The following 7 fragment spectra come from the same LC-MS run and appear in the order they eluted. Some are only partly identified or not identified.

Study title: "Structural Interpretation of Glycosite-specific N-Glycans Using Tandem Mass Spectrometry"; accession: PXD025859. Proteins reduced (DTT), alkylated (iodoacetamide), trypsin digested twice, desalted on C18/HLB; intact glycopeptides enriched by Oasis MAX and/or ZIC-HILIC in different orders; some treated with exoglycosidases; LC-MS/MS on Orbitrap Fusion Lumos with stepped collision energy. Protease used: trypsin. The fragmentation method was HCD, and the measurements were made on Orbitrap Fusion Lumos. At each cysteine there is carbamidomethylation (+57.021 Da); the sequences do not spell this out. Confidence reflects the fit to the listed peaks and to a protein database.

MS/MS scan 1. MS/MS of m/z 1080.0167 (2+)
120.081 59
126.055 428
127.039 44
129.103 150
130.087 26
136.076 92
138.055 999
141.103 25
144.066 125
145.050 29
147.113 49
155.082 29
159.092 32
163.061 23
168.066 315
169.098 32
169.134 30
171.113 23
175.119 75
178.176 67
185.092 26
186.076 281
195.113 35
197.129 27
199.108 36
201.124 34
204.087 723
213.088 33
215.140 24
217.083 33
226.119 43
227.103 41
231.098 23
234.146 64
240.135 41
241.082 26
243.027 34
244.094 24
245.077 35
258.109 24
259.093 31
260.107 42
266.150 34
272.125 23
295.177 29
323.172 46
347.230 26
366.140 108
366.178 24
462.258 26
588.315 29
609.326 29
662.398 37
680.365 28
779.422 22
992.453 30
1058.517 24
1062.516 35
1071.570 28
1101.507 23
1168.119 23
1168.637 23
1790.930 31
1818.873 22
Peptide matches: {"KQTIENSQ(+0.98)GAYQ(+0.98)EAFDISK": "tentative, 45%", "KQ(+0.98)TIENSQGAYQ(+0.98)EAFDISK": "doubtful, 20%", "KQTIEN(+0.98)SQGAYQ(+0.98)EAFDISK": "doubtful, 20%"}
Observed mass: 2158.019 Da
What each peak is, taking the likeliest candidate: 120.081 imm(F), 129.103 y1-H2O, 130.087 y1-NH3, 136.076 imm(Y), 147.113 y1, 234.146 y2, 240.135 b2-NH3, 347.230 y3, 462.258 y4, 609.326 y5, 680.365 y6, 1058.517 b10, 1101.507 y9

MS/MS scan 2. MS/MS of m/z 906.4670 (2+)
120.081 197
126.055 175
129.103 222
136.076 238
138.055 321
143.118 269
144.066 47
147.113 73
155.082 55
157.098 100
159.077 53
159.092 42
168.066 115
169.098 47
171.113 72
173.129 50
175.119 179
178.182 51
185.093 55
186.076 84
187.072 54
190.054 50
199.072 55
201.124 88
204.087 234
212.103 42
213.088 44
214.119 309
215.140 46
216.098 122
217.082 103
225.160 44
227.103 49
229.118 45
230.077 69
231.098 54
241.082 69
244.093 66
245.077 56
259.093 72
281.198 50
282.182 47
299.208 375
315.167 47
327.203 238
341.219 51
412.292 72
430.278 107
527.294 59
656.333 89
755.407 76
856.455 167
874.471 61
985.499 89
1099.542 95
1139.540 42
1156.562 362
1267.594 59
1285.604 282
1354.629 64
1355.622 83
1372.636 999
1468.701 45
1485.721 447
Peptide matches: none found
Observed mass: 1810.919 Da

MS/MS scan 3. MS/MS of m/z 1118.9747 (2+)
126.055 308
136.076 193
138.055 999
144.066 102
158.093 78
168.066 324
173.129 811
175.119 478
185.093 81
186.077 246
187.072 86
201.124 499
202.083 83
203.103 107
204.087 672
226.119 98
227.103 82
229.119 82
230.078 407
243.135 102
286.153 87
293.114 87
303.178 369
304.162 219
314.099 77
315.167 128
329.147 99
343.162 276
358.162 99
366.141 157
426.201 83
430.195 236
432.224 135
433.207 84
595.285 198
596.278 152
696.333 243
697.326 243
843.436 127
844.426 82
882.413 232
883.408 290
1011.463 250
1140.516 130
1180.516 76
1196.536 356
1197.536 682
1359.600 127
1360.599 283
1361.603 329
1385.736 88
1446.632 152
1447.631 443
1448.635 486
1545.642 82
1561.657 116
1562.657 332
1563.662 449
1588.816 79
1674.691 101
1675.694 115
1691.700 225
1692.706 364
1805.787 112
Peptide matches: {"TTNDLEDSYGQ(+0.98)EWTYEQR via the M+1 peak": "fairly confident, 85%"}
Formula: C95H134N24O39; Observed mass: 2235.935 Da (M+1 peak); Order not shown by the fragments: N3-L5
What each peak is: 136.076 imm(Y), 158.093 y1-NH3, 175.119 y1, 185.093 b2-H2O, 203.103 b2, 286.153 y2-NH3, 303.178 y2, 343.162 internal-NDL, 358.162 internal-DLE, 432.224 y3, 595.285 y4, 696.333 y5, 882.413 y6, 1011.463 y7, 1140.516 y8, 1180.516 y9-NH3, 1197.536 y9, 1360.599 y10, 1361.603 y10 isotope, 1447.631 y11, 1448.635 y11 isotope, 1545.642 y12-NH3, 1562.657 y12, 1563.662 y12 isotope, 1674.691 y13-NH3, 1675.694 y13-NH3 isotope, 1691.700 y13, 1692.706 y13 isotope

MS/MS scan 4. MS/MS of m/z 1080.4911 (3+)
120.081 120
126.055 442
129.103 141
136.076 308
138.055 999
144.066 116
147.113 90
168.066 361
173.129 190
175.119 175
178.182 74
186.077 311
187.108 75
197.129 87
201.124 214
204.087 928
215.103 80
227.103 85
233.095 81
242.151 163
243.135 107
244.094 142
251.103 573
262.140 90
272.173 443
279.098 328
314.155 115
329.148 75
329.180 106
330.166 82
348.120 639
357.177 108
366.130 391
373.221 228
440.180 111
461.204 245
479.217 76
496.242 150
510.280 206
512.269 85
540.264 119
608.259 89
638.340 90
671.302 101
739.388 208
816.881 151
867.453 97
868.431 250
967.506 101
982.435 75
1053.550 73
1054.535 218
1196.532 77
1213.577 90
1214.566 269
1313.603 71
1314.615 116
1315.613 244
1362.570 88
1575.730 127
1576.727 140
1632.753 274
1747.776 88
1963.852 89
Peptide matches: {"DYSLQ(+0.98)IQNVDVTDDGPYTCSVQ(+0.98)TQHTPR": "leaning, 80%", "DYSLQIQN(+0.98)VDVTDDGPYTCSVQ(+0.98)TQHTPR": "doubtful, 15%"}
Observed mass: 3238.451 Da
What each peak is, taking the likeliest candidate: 136.076 imm(Y), 173.129 internal-SL-CO, 175.119 y1, 187.108 internal-SV, 201.124 internal-SL, 215.103 internal-VD, 242.151 internal-IQ, 243.135 internal-LQ(+0.98), 251.103 a2, 272.173 y2, 279.098 b2, 329.148 internal-NVD, 330.166 internal-SLQ(+0.98), 348.120 b3-H2O, 366.130 b3, 373.221 y3, 461.204 b4-H2O, 479.217 b4, 510.280 y4, 608.259 b5, 638.340 y5, 739.388 y6, 816.881 y14^2+, 868.431 y7, 967.506 y8, 982.435 y17^2+, 1054.535 y9, 1214.566 y10, 1315.613 y11, 1575.730 y13, 1576.727 y13 isotope, 1632.753 y14, 1747.776 y15, 1963.852 y17

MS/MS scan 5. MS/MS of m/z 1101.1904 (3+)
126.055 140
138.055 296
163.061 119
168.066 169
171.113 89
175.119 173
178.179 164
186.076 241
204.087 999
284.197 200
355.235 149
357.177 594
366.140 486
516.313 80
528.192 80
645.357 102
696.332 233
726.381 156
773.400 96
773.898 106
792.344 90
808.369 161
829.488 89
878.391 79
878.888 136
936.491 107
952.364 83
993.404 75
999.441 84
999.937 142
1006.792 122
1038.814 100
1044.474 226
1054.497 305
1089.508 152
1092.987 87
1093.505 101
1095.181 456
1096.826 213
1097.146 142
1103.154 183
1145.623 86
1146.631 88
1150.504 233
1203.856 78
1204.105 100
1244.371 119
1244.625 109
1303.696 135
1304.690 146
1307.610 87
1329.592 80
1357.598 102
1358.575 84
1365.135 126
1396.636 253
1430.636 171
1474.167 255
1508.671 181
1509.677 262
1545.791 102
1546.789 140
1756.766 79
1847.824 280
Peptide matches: {"AVLASMDN(+0.98)ENM(+15.99)HTPDIGGQGTTSQAIQ(+0.98)DIIR": "doubtful, 35%", "AVLASMDNEN(+0.98)M(+15.99)HTPDIGGQGTTSQAIQ(+0.98)DIIR": "doubtful, 35%", "AVLASMDNENM(+15.99)HTPDIGGQ(+0.98)GTTSQAIQ(+0.98)DIIR": "doubtful, 10%"}
Observed mass: 3300.549 Da
What each peak is, taking the likeliest candidate: 171.113 b2, 175.119 y1, 284.197 b3, 355.235 b4, 516.313 y4, 528.192 internal-ENM(+15.99)H, 645.357 y5, 773.400 y15^2+, 773.898 y15^2+ isotope, 829.488 y7, 878.888 b16^2+, 999.937 b19^2+, 1006.792 y28^3+, 1095.181 p-H2O^3+, 1145.623 y10, 1146.631 y10 isotope, 1303.696 y12, 1304.690 y12 isotope, 1307.610 y24^2+, 1365.135 y25^2+, 1430.636 y26^2+, 1474.167 y27^2+, 1509.677 y28^2+, 1545.791 y15, 1546.789 y15 isotope, 1756.766 b16

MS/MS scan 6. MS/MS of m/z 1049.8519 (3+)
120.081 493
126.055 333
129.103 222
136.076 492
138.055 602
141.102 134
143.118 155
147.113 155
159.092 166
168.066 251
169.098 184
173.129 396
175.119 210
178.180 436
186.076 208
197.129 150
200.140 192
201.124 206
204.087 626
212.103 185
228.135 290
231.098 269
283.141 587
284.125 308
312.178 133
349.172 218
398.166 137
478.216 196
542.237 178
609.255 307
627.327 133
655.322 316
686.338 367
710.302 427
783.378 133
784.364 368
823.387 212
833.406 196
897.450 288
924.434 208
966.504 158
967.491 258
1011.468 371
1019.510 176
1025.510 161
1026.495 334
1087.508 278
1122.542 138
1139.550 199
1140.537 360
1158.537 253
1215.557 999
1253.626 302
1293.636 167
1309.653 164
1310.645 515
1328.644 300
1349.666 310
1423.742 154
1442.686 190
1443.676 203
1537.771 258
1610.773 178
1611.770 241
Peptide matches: {"FQEHLQ(+0.98)LQ(+0.98)NLGINPANIGFSTLTMESDK": "tentative, 50%", "FQEHLQ(+0.98)LQN(+0.98)LGINPANIGFSTLTMESDK": "tentative, 50%"}
Observed mass: 3146.534 Da
What each peak is, taking the likeliest candidate: 120.081 imm(F), 129.103 y1-H2O, 141.102 internal-PA-CO, 147.113 y1, 169.098 internal-PA, 200.140 internal-NL-CO, 212.103 internal-NP, 228.135 internal-NL, 231.098 y4-NH3^2+, 283.141 internal-NPA, 349.172 y3, 478.216 y4, 542.237 b4, 609.255 y5, 627.327 a5, 655.322 b5, 710.302 y6, 784.364 b6, 823.387 y7, 897.450 b7, 924.434 y8, 1011.468 y9, 1026.495 b8, 1140.537 b9, 1158.537 y10, 1215.557 y11, 1253.626 b10, 1310.645 b11, 1328.644 y12, 1423.742 b12, 1442.686 y13, 1537.771 b13, 1610.773 y15, 1611.770 y15 isotope

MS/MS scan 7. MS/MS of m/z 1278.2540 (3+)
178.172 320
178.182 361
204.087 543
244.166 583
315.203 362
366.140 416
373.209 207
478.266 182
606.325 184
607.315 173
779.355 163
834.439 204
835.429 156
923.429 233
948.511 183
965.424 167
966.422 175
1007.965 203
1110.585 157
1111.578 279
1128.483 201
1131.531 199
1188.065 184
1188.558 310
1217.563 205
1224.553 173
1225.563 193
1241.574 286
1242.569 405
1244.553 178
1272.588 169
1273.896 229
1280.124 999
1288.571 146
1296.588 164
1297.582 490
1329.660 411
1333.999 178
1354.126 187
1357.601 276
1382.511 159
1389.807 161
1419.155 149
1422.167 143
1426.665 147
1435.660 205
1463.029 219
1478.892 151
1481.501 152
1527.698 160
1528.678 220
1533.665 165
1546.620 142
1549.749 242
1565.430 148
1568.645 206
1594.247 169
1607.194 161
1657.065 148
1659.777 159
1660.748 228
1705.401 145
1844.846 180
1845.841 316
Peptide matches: {"SIQYTDAGEYICTASNTIGQDSQSMYLEVQ(+0.98)YAPK": "leaning, 80%"}
Observed mass: 3831.740 Da
What each peak is: 244.166 y2, 315.203 y3, 478.266 y4, 607.315 y5, 779.355 b7, 835.429 y7, 948.511 y8, 965.424 b9, 966.422 b9 isotope, 1111.578 y9, 1128.483 b10, 1224.553 b11-NH3, 1225.563 y10-NH3, 1241.574 b11, 1242.569 b11 isotope, 1272.588 p-NH3^3+, 1296.588 y23^2+, 1329.660 y11, 1527.698 y27^2+, 1659.777 y14, 1660.748 b15, 1844.846 y16, 1845.841 y16 isotope